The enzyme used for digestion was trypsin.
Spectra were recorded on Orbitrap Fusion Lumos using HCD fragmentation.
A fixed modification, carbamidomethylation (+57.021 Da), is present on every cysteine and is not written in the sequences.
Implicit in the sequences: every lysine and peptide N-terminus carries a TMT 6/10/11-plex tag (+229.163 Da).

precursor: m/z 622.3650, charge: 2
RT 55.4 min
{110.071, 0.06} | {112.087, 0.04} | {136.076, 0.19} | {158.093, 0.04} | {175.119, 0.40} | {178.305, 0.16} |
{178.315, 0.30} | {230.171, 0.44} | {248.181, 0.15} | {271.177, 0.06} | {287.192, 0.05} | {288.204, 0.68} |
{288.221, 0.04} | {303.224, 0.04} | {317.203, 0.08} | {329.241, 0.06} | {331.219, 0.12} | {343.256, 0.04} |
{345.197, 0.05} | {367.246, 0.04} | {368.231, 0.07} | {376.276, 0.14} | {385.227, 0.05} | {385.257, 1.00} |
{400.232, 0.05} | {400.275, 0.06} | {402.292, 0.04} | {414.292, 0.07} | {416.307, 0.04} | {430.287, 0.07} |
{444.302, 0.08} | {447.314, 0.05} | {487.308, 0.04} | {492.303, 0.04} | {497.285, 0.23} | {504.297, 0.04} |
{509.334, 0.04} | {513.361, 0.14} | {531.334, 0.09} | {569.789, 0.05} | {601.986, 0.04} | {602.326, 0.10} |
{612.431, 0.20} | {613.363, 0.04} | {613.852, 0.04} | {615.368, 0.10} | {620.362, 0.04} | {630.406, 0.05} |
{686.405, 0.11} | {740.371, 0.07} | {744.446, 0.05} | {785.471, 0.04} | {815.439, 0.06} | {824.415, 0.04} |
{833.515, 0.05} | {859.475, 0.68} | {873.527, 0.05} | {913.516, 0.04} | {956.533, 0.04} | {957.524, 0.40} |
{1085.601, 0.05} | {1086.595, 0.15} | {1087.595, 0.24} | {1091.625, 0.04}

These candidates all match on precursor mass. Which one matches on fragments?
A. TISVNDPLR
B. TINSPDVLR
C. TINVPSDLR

A, peptide TISVNDPLR.

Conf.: very high, 99%
Peak identities:
- 112.087: imm(R-NH3)
- 158.093: y1-NH3
- 175.119: y1
- 230.171: tag ion
- 271.177: y2-NH3
- 288.204: y2
- 303.224: a1
- 331.219: b1
- 367.246: y3-H2O
- 368.231: y3-NH3
- 385.257: y3
- 416.307: a2
- 444.302: b2
- 531.334: b3
- 613.363: precursor-H2O++
- 613.852: precursor-NH3++
- 630.406: b4
- 744.446: b5
- 859.475: b6
- 913.516: y8
- 956.533: b7